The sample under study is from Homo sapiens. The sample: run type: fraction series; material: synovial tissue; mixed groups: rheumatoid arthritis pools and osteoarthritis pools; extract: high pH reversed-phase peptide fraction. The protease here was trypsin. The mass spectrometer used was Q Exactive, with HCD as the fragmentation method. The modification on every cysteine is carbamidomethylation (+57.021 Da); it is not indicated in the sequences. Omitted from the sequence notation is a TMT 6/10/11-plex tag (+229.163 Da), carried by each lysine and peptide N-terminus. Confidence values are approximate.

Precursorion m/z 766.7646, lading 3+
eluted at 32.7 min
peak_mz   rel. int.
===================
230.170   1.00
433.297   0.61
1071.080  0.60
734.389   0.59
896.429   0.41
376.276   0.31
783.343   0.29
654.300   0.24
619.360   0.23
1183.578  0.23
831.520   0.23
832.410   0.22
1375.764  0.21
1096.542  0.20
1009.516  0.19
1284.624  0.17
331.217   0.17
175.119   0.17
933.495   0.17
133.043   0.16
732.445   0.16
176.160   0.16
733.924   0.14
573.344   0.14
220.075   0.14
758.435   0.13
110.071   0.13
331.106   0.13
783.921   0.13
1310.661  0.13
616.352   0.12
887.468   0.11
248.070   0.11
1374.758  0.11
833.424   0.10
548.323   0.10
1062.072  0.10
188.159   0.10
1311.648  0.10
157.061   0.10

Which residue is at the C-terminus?
K, that is, lysine.

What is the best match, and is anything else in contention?
TLESGDKYDVIADGK (prob. 0.99)

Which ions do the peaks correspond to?
ion	m/z
whole tag	230.170
b1	331.217
y1	376.276
y2	433.297
y3	548.323
b3	573.344
y4	619.360
y5	732.445
b9++	734.389
b10++	783.921
y6	831.520
b13++	933.495